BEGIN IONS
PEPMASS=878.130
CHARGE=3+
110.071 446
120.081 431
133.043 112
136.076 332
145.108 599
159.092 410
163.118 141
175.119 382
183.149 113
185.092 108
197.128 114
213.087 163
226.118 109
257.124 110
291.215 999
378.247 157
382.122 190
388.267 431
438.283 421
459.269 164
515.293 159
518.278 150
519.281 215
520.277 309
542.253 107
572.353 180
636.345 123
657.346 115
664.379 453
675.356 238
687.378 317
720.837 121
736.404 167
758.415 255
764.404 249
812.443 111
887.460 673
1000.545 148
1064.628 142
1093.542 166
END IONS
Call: [iTRAQ4plex]-ISNIN[Deamidated]AEIQQGLLGGNNSPEFK[iTRAQ4plex]
Match probability: 90%
Modified residues: an iTRAQ 4-plex tag on the N-terminus, deamidation on N5 and an iTRAQ 4-plex tag on K22
Molecular formula: C109[13C]6H186N30[15N]2O38
Theoretical neutral mass: 2631.3748 Da
Intensity explained: 49%
Bond coverage: 10 of 21
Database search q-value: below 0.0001
Protein: Sperm equatorial segment protein 1 (Spesp1, Q9D5A0)
Position in protein: 263-284
Order not shown by the fragments: I1-N3, Q9-L13, G14-S18, P19-E20
Fragment ions:
y1 +K[iTRAQ4plex]	291.215
y2 +F	438.283
y4 +PE	664.379
y9	1093.542
b3 +[iTRAQ4plex]-ISN	459.269
b4 +I	572.353
b5 +N[Deamidated]	687.378
b6 +A	758.415
b7 +E	887.460
b8 +I	1000.545
SP internal	185.092
QQ internal	257.124
imm F	120.081
whole tag	145.108

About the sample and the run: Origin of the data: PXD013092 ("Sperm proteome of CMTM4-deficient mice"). Organism of origin: Mus musculus. The sample: material: sperm; itraq mix: Cmtm4 knockout and wild type. Protease used: trypsin. Instrument: Q Exactive.